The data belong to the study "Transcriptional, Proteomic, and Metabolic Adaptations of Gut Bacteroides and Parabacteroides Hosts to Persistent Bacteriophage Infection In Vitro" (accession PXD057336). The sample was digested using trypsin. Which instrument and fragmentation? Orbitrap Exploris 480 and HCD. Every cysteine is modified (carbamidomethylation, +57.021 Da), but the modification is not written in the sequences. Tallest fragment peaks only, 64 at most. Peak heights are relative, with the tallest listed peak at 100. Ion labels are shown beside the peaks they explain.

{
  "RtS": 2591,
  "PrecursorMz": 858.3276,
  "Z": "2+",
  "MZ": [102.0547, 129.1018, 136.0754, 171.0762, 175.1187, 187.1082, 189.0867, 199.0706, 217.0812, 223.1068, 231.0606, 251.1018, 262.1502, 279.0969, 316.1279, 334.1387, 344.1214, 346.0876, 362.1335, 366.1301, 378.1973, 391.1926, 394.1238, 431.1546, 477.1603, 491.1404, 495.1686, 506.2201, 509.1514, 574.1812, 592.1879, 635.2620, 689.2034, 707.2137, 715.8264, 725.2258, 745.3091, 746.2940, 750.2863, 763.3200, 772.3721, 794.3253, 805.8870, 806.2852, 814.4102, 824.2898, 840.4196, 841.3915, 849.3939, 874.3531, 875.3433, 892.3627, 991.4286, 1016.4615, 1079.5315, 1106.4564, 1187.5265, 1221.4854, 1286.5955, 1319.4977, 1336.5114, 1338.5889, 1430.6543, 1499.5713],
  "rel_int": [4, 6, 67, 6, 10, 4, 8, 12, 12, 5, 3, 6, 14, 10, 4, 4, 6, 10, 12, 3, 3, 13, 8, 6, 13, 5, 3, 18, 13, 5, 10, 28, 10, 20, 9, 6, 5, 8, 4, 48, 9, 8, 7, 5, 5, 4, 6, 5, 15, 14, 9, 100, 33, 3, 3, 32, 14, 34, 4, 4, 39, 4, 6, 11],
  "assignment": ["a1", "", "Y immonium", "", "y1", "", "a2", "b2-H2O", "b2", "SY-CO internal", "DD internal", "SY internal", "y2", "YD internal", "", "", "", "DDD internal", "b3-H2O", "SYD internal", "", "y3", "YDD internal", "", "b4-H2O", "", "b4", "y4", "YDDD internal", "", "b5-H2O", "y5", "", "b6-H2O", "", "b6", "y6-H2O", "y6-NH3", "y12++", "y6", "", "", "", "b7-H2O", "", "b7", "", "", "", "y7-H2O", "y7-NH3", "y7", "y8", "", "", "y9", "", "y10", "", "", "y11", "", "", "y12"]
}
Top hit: ESYDDDVEQEDESR
Confidence: almost certain, 99%
Modified residues: none
Formula: C67H98N18O35
Theoretical neutral mass: 1714.6442 Da
Share of listed intensity explained: 80%
Bonds covered: 12 of 13
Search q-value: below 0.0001
Protein match: DNA topoisomerase 1 (topA, A0AB37MI84)
Observed mass: 1714.641 Da
Order not shown by the fragments: E1-S2